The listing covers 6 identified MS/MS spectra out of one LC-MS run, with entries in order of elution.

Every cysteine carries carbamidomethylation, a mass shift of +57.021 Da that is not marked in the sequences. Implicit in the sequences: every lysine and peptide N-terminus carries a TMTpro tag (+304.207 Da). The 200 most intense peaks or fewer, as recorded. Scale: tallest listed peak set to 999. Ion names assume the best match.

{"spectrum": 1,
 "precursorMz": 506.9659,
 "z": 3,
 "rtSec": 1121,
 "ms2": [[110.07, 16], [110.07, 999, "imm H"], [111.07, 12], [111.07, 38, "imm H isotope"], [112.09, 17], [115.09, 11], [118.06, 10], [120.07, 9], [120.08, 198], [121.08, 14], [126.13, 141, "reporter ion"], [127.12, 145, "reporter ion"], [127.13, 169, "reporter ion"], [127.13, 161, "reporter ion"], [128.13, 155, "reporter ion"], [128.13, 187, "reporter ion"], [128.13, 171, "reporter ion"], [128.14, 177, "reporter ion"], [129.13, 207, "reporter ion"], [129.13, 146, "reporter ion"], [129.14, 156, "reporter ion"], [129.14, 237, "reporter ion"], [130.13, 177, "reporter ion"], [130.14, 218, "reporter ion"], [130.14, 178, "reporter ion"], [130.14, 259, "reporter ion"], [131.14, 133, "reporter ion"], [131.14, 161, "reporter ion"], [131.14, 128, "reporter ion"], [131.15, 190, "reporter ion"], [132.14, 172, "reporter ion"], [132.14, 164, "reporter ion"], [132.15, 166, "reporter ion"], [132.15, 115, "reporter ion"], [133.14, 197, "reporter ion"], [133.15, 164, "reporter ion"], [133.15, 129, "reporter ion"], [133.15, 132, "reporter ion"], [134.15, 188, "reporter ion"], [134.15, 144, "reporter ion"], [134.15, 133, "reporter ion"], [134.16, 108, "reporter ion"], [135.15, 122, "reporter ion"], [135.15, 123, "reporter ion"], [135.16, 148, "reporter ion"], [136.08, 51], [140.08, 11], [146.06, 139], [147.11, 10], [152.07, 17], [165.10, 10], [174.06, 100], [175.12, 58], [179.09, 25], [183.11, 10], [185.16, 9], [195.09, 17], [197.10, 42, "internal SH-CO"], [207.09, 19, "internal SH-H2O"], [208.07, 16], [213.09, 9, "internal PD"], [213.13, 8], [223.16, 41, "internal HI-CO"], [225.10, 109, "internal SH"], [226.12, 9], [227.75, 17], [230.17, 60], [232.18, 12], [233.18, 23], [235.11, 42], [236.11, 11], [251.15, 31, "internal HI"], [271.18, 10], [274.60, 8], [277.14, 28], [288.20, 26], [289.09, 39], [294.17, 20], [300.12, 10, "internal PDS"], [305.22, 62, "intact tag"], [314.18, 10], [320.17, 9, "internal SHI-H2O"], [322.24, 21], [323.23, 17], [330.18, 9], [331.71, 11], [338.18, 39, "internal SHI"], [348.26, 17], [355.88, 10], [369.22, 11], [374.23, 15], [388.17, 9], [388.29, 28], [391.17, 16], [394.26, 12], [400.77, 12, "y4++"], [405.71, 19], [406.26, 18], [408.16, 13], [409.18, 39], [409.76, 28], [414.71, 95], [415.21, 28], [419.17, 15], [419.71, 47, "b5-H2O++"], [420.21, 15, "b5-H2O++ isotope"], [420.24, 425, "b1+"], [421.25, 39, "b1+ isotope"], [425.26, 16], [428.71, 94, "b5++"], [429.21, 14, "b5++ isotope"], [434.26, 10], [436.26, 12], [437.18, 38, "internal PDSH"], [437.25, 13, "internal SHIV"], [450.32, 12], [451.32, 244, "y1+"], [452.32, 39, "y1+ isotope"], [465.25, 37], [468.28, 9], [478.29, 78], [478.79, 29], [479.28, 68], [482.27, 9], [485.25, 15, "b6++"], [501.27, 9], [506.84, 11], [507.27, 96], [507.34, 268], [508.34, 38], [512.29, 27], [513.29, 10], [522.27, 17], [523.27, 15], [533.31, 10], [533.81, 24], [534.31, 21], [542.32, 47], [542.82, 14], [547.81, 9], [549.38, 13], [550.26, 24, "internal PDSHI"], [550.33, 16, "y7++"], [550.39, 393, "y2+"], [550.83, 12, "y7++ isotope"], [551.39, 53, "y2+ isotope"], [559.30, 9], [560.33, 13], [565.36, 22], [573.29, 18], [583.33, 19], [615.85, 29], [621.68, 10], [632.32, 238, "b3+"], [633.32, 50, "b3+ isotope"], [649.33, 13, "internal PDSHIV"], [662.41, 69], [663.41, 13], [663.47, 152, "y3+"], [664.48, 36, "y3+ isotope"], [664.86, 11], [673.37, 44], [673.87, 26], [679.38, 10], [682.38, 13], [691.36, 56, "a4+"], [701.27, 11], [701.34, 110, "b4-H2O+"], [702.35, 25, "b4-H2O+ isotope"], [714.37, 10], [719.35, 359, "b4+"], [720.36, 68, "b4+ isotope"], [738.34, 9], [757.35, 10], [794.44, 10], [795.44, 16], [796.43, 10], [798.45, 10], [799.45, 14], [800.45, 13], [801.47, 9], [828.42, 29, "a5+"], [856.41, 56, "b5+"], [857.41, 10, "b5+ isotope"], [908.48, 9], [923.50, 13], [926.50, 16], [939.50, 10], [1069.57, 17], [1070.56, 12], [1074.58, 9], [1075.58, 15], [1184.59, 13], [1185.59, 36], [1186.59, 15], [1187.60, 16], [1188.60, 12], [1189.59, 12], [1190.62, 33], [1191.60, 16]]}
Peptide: DPDSHIVK
P(correct): 99%

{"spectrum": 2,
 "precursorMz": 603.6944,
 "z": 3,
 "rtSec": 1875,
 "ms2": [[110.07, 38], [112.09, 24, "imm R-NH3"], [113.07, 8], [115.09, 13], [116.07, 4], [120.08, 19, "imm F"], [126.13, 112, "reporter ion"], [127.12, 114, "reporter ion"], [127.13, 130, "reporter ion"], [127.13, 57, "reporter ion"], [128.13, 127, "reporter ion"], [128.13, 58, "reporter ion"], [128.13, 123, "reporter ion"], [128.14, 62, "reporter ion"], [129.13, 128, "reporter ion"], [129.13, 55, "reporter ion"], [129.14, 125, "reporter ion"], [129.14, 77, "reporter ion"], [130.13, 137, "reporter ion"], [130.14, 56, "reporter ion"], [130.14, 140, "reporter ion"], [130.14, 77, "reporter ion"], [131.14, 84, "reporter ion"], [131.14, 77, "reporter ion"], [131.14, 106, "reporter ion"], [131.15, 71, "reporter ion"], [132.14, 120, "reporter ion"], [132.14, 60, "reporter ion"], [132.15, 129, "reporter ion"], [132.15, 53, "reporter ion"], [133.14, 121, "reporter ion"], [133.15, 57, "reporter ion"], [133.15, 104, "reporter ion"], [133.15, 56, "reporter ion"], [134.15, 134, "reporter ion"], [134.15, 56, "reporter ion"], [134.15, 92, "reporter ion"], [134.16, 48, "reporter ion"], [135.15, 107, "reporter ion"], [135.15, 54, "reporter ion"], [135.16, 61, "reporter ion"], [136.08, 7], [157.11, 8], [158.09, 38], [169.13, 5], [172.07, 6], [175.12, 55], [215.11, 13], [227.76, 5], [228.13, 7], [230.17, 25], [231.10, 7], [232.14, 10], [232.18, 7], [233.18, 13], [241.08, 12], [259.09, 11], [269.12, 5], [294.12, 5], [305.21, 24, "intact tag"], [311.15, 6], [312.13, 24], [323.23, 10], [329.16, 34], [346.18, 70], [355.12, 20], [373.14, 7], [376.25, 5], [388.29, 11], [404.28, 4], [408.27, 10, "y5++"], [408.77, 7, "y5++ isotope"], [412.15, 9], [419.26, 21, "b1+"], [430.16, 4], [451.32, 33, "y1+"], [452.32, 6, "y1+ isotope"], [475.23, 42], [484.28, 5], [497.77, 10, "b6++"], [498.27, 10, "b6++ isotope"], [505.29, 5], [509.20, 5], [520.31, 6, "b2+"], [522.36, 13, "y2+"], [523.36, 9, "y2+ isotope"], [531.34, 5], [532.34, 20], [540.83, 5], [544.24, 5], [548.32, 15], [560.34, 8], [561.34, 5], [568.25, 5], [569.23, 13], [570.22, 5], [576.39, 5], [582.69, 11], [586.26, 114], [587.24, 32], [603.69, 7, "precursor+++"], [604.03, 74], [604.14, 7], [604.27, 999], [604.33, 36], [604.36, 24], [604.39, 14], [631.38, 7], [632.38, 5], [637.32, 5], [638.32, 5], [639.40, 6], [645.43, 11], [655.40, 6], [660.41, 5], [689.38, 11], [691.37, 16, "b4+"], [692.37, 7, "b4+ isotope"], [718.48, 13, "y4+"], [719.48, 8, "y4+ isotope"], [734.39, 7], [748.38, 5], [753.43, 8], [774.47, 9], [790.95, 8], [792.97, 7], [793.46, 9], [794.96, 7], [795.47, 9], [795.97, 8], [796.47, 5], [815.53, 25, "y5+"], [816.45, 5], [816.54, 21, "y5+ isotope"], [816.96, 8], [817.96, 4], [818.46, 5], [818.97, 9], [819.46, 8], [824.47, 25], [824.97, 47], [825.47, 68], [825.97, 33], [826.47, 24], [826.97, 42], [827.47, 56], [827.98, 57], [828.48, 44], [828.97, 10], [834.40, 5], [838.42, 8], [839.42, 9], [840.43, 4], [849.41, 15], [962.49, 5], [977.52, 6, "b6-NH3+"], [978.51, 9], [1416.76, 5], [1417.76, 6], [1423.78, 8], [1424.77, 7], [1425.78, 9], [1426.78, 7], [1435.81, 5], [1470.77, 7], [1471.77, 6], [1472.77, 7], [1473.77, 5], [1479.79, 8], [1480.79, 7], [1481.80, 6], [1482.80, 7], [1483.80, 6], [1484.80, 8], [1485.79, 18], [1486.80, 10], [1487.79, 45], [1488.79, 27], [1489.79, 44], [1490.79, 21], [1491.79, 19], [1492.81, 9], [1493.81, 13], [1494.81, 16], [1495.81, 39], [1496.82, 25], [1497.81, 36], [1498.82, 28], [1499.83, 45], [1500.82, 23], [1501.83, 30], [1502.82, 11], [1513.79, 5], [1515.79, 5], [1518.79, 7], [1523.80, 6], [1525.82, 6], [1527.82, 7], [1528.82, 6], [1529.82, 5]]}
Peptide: NTGNFRPPVAK
P(correct): 90%

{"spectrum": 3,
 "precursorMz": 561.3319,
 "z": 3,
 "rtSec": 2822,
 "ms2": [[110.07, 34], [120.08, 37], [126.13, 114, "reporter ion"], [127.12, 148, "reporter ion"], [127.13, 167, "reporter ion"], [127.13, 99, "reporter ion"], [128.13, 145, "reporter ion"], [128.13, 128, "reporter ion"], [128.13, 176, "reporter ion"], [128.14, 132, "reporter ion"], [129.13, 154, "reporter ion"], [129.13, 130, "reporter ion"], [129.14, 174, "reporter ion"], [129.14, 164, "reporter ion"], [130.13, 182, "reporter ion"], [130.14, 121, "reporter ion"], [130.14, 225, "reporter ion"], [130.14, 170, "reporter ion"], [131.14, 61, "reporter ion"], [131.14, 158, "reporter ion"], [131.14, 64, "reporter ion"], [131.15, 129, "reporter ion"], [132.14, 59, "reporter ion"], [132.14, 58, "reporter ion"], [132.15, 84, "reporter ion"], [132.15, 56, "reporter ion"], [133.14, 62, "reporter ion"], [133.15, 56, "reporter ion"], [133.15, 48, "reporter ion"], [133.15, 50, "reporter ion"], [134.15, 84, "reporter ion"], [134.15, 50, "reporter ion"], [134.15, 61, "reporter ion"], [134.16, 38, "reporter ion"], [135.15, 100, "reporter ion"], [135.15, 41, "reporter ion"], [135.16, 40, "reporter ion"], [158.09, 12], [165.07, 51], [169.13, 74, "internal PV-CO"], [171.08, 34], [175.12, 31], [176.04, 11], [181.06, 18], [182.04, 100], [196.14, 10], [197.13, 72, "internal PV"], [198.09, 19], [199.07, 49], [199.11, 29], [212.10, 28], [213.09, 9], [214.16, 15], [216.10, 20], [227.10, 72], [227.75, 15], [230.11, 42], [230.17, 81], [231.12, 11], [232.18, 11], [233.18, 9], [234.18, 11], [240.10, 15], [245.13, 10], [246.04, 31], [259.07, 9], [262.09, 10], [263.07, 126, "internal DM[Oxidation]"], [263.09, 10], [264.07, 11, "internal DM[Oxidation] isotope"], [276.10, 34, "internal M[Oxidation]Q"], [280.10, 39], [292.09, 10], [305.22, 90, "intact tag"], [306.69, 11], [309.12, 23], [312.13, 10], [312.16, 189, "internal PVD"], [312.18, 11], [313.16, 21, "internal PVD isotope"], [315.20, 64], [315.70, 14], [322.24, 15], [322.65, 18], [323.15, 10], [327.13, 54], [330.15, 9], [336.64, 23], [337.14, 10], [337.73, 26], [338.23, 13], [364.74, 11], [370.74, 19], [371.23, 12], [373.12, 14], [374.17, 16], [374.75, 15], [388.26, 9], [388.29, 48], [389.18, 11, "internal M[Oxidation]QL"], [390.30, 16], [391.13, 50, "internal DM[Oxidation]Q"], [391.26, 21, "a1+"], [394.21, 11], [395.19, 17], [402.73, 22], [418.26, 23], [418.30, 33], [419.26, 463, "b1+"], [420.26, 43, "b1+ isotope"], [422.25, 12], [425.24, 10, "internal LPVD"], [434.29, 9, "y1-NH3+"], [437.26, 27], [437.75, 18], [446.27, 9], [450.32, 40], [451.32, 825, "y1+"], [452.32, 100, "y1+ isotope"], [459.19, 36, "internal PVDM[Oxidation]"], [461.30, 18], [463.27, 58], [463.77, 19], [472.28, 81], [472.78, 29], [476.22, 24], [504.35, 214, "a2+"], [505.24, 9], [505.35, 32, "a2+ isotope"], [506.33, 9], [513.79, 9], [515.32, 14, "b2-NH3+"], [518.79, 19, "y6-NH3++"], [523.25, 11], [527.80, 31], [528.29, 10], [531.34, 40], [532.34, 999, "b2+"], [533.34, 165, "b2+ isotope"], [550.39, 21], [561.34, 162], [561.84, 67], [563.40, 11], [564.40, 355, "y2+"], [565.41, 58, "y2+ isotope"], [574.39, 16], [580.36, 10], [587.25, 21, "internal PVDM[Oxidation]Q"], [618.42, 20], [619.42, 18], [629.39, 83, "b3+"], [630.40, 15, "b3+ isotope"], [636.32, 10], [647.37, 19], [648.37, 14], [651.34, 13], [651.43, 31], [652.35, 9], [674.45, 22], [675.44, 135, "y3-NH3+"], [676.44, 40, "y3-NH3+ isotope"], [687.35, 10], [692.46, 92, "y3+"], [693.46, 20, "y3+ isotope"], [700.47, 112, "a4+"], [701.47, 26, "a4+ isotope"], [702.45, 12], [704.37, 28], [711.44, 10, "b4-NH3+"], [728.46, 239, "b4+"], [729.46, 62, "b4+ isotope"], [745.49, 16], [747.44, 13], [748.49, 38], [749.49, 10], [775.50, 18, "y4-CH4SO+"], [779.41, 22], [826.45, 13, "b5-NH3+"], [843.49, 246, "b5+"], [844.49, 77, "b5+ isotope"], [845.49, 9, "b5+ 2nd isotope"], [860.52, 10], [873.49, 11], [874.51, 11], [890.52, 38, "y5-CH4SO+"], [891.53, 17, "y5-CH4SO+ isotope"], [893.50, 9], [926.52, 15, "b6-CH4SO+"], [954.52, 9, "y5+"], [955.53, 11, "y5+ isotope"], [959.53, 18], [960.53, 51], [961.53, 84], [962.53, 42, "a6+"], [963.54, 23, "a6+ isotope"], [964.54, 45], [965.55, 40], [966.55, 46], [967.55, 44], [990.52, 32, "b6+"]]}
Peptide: NLPVDM[Oxidation]QLK
P(correct): 99%

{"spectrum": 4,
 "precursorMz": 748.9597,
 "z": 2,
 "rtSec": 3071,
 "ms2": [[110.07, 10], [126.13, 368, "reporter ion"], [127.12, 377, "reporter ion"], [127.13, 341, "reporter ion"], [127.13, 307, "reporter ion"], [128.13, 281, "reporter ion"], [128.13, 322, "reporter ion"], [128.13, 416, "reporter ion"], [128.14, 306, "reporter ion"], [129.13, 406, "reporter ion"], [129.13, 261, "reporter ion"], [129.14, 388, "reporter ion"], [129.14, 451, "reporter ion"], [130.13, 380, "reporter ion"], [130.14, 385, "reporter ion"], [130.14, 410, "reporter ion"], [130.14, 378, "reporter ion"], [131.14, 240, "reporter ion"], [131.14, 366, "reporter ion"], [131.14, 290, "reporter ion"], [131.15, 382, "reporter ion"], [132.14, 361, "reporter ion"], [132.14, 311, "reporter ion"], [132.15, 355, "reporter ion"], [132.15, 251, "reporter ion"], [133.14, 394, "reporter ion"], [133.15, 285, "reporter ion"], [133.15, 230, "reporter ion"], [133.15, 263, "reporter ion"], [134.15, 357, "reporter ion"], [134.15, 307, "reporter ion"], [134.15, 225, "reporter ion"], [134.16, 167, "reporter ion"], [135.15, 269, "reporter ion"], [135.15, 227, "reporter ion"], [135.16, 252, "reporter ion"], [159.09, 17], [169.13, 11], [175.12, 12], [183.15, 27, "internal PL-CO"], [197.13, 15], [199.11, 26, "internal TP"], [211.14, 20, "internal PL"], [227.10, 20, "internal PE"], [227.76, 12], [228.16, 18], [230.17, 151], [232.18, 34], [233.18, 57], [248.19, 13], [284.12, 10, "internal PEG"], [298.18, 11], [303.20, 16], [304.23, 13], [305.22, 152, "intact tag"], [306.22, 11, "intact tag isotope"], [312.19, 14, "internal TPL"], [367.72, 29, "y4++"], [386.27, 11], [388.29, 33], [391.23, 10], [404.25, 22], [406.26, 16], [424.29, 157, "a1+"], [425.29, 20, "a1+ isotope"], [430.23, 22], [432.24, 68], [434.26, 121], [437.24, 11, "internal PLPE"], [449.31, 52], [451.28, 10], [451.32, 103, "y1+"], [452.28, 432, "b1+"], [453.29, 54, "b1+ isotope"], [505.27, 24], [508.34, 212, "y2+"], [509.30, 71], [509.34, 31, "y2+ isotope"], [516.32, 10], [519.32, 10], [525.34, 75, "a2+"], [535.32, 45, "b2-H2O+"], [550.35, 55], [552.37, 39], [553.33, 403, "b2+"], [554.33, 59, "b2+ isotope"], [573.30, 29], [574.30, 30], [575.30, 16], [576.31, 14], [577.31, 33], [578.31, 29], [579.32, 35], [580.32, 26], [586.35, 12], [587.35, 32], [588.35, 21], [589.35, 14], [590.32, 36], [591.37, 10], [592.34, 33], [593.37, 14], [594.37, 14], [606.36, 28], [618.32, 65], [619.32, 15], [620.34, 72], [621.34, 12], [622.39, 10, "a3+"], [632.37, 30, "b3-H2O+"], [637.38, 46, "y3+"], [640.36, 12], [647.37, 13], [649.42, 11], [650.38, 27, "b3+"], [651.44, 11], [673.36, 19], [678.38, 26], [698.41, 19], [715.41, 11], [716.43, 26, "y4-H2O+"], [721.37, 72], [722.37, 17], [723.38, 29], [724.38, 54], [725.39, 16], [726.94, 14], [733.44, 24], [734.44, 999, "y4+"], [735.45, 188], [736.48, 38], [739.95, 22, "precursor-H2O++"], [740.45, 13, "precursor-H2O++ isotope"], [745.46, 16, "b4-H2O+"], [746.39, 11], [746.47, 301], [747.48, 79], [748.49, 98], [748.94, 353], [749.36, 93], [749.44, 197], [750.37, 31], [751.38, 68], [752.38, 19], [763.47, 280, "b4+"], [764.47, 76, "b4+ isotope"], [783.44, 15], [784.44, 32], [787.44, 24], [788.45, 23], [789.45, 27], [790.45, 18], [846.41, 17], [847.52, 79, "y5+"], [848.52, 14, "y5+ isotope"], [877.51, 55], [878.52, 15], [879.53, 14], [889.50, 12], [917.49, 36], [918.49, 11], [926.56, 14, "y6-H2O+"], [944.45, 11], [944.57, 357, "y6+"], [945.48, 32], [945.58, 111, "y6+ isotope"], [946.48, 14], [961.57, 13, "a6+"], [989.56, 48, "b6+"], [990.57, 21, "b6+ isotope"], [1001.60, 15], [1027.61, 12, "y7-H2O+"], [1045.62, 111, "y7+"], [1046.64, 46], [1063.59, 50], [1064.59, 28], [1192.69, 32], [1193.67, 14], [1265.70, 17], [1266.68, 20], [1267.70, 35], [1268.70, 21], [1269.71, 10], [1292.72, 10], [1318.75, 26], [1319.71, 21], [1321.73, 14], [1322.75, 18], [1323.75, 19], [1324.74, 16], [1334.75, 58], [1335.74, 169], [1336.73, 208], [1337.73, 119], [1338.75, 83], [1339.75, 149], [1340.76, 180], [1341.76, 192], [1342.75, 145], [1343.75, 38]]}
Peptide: FTPLPEGK
P(correct): 90%

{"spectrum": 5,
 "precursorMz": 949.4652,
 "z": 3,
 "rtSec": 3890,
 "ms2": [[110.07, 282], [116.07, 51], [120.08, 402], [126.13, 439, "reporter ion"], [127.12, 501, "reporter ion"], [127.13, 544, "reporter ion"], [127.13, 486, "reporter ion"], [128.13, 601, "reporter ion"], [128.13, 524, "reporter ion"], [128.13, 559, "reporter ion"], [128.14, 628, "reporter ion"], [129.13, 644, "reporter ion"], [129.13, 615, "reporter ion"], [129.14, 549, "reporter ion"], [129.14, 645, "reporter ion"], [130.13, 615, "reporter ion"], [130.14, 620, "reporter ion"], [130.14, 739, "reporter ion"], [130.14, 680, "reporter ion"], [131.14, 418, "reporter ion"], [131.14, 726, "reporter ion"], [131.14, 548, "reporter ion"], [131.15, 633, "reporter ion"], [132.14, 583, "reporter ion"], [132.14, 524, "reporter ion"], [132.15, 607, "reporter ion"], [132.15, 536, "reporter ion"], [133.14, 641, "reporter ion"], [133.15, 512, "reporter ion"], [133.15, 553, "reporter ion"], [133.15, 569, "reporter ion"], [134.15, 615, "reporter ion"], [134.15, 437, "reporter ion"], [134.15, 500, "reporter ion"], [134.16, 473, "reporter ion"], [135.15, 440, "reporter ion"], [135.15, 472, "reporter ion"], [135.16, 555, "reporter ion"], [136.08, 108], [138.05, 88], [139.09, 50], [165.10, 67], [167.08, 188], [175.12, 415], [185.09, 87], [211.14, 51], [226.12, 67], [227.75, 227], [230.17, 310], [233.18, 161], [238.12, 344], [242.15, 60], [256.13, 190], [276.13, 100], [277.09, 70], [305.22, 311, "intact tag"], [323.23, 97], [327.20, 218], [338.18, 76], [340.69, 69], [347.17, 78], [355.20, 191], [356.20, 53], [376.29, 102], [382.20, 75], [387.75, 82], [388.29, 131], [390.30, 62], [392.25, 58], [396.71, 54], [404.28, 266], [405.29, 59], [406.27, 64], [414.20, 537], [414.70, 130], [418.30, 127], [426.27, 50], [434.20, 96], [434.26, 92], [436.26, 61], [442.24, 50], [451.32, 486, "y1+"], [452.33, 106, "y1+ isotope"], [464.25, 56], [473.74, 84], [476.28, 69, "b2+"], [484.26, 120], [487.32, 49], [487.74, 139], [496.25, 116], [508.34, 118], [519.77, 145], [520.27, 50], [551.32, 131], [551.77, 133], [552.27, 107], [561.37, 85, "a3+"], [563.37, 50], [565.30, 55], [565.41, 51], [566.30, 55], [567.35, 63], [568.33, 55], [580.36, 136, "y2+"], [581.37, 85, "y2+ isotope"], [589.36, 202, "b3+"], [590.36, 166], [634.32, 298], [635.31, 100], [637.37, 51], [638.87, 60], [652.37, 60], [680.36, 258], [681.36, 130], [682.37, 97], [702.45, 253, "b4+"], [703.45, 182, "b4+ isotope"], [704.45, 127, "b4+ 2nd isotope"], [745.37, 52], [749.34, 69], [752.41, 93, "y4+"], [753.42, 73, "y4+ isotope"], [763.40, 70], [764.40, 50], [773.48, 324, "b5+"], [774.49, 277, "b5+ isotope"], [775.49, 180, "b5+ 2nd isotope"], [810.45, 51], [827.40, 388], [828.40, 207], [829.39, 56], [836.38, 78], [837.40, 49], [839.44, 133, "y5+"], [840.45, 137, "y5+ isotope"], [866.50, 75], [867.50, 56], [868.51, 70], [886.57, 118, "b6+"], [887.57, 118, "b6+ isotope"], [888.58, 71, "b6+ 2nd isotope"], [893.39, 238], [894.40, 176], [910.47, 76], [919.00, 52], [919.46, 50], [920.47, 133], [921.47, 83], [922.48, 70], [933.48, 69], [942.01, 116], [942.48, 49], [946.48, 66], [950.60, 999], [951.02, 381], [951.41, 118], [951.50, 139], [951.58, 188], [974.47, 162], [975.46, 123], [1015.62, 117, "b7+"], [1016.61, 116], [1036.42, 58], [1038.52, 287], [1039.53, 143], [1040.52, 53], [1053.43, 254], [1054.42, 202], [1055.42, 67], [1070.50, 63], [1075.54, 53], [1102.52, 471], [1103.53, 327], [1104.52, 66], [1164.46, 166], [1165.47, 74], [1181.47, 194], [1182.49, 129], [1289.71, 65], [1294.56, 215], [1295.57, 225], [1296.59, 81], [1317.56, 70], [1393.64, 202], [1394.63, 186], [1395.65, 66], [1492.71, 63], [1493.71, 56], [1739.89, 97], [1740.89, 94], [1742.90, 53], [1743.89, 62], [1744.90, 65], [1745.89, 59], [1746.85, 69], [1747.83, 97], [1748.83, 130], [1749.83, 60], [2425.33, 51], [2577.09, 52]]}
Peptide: NGILAIEGTGSDVDDDMSGDEK
P(correct): 90%

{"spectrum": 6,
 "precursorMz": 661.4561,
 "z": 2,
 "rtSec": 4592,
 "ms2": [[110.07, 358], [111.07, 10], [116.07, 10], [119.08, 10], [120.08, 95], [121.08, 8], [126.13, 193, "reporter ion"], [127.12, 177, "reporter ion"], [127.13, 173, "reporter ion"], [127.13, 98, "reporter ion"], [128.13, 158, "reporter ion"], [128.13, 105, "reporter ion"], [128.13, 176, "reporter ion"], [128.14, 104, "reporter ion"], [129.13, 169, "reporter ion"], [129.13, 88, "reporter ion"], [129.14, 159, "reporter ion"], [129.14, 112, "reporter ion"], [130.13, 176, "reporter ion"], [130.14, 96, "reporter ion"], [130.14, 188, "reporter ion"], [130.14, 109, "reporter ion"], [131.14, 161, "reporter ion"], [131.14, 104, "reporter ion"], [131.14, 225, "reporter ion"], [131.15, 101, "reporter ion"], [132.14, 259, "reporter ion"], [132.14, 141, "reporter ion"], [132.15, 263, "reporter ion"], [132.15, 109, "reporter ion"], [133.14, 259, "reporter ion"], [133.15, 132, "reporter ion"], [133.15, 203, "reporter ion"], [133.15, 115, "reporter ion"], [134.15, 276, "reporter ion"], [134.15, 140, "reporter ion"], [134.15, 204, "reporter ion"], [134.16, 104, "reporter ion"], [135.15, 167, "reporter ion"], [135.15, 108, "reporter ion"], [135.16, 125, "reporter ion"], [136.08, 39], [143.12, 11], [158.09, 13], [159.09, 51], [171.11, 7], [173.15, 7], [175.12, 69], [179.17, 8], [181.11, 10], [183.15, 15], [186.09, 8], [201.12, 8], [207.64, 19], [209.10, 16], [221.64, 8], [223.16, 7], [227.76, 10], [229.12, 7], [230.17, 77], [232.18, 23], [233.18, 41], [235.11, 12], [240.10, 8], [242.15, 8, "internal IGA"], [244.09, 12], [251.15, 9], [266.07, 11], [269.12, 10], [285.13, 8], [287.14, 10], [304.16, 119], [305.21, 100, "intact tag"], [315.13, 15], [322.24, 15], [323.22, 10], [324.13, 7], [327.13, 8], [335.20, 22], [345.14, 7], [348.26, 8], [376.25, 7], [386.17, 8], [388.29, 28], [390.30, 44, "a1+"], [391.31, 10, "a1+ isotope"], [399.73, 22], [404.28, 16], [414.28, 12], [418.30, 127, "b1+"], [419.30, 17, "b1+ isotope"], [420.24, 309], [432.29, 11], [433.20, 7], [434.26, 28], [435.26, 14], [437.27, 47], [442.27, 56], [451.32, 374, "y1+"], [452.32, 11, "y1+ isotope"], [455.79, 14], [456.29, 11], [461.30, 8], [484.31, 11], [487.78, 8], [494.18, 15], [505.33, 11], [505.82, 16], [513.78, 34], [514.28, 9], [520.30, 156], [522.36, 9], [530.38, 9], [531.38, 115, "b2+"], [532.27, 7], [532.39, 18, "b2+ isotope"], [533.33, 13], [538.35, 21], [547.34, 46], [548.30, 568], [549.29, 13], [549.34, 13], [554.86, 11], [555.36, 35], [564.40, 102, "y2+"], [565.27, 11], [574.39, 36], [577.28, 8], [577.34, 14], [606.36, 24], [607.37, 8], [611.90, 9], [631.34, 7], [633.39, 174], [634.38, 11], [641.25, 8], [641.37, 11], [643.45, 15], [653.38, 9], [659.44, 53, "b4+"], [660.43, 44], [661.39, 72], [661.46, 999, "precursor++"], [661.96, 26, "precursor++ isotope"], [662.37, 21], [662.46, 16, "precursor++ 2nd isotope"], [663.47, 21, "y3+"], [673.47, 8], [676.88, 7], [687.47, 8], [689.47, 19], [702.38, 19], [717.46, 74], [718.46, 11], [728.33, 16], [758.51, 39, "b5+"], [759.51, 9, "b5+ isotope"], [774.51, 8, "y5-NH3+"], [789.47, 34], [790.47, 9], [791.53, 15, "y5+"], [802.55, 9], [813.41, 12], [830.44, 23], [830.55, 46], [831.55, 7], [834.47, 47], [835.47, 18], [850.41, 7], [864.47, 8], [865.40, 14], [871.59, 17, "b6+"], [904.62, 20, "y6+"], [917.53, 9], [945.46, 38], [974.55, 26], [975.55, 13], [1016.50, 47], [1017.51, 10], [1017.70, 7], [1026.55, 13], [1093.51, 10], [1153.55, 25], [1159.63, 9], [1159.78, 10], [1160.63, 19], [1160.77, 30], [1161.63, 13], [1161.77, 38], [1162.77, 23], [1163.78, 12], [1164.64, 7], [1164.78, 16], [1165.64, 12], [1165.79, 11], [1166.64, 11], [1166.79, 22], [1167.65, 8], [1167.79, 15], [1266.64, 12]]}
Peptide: IIGAVLK
P(correct): 85%

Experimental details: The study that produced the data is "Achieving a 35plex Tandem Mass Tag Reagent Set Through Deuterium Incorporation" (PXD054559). Sample from Homo sapiens. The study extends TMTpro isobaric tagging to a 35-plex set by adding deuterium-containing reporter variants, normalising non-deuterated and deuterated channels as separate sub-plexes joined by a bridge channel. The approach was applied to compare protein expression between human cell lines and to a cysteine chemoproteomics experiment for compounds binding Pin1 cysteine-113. Cell lysis in 8 M urea/EPPS, reduction (TCEP), alkylation (iodoacetamide), chloroform-methanol precipitation, Lys-C/trypsin digestion, TMTpro/TMTproD labelling with bridge channel, pooling, Sep-Pak desalting; Orbitrap Exploris 480 / Eclipse LC-MS/MS. The sample: material: cells. The enzyme used for digestion was trypsin. Fragmentation | HCD.